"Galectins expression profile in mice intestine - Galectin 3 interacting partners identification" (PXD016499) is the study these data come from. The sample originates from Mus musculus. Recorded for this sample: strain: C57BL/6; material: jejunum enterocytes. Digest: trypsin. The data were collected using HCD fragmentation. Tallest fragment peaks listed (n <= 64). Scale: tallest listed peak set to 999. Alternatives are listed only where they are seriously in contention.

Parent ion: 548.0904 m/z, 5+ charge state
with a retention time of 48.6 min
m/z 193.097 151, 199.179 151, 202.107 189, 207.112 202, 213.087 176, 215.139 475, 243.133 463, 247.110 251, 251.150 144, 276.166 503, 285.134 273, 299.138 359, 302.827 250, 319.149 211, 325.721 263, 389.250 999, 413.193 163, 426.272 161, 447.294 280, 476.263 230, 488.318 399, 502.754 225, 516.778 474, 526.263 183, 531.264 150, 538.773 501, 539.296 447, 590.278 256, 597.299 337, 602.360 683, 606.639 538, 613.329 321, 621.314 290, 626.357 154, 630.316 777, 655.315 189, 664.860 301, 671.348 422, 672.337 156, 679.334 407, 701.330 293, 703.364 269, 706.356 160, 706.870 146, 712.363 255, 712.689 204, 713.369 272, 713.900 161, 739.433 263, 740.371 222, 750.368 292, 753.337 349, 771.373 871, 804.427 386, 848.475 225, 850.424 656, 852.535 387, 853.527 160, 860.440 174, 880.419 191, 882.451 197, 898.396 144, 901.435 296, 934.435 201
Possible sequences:
  HFQLEQDKPKEQTAHAFVNVLTR (99%)
Modified residues: none; Monoisotopic mass: 2735.4143 Da; Bonds covered: 11 of 22; Protein: Fatty acid synthase (Fasn, P19096); Residues: 1509-1531; Protein's organism: Mus musculus; Order not fixed by the main ion series: H1-F2, L4-E5, Q6-D7, K8-H15, T22-R23
Peak assignments: y(3) = 389.250, b(16)+++ = 630.316, y(5) = 602.360, b(15)+++ = 606.639, y(2) = 276.166, b(17)+++ = 679.334, y(4) = 488.318, b(19)+++ = 750.368, b(2) = 285.134, b(18)+++ = 712.363, b(5) = 655.315, b(3) = 413.193, int VNVL = 426.272, b(7) = 898.396